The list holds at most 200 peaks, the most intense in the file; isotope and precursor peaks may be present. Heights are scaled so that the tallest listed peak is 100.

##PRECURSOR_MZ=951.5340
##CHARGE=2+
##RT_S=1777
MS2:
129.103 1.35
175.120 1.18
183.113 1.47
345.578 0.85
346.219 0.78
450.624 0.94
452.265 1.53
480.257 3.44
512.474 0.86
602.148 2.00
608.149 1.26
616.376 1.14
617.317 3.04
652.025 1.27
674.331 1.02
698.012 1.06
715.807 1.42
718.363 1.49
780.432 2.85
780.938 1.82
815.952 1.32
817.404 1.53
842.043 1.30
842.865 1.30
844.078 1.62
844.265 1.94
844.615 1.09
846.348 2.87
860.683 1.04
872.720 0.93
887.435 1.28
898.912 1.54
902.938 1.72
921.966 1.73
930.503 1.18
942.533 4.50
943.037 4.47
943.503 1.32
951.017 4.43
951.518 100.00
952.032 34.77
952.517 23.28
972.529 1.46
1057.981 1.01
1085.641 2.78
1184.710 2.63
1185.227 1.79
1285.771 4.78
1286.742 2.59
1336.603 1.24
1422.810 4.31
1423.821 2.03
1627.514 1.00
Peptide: AVTAHHTVLVSNVIGVER 0.90
Intensity explained: 18%; Cleavages seen: 8 of 17; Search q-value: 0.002; Measured neutral mass: 1901.053 Da
Fragment assignments: 1285.771 y12, 942.533 precursor-H2O^2+, 943.037 precursor-H2O^2+ isotope, 1422.810 y13, 480.257 b5, 617.317 b6, 780.432 y14^2+, 1085.641 y10, 1184.710 y11, 1423.821 y13 isotope, 780.938 y14^2+ isotope, 452.265 a5, 718.363 b7, 972.529 y9, 815.952 y15^2+, 175.120 y1, 930.503 b9

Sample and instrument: Proteolysis was carried out with trypsin. Spectra were acquired by HCD fragmentation; the instrument was LTQ Orbitrap Elite.